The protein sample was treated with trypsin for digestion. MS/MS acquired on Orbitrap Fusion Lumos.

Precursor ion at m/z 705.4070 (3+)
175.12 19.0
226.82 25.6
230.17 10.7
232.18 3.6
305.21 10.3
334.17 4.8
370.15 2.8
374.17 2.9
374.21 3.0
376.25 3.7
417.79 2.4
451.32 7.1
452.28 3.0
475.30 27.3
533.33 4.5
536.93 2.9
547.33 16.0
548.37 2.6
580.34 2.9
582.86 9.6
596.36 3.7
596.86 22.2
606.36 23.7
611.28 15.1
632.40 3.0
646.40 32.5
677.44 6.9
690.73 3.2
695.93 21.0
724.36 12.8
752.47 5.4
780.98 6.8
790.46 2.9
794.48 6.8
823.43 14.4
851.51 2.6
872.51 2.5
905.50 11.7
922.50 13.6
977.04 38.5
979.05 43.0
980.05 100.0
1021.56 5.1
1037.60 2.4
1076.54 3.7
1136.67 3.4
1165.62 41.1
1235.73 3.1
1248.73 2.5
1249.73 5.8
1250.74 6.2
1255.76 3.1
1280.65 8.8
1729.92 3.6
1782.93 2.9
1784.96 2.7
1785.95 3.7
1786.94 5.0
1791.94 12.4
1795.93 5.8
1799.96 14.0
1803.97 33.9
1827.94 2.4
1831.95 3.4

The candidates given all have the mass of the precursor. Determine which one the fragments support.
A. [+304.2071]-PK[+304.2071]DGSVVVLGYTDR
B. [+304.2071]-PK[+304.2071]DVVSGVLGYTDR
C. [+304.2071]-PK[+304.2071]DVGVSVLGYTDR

Choice A ([+304.2071]-PK[+304.2071]DGSVVVLGYTDR).

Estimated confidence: secure, 99%
Annotated peaks: 175.12 y1 | 611.28 y5 | 724.36 y6 | 823.43 y7 | 922.50 y8 | 1021.56 y9 | 1165.62 y11 | 1280.65 y12 | 417.79 b2(2+) | 475.30 b3(2+) | 547.33 b5(2+) | 596.86 b6(2+) | 646.40 b7(2+) | 695.93 b8(2+) | 752.47 b9(2+) | 780.98 b10(2+) | 374.17 y3-NH3 | 334.17 int. LGY | 305.21 whole tag